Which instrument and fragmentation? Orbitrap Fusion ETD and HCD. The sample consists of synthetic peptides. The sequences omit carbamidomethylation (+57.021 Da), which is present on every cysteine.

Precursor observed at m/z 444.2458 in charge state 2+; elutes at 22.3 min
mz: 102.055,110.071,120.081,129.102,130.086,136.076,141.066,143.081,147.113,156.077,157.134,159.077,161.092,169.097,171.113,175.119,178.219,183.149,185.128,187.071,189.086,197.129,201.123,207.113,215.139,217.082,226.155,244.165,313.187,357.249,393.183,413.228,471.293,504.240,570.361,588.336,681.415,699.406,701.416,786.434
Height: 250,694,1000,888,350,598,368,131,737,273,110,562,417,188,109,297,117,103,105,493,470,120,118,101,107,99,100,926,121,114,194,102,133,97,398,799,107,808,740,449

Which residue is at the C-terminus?
Lysine [K].

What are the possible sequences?
TSEVNLPK
Reliability: 0.99

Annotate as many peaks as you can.
102.055 (imm(E)) | 129.102 (y1-H2O) | 130.086 (y1-NH3) | 147.113 (y1) | 161.092 (a2) | 189.086 (b2) | 226.155 (y2-H2O) | 244.165 (y2) | 357.249 (y3) | 471.293 (y4) | 570.361 (y5) | 699.406 (y6) | 786.434 (y7)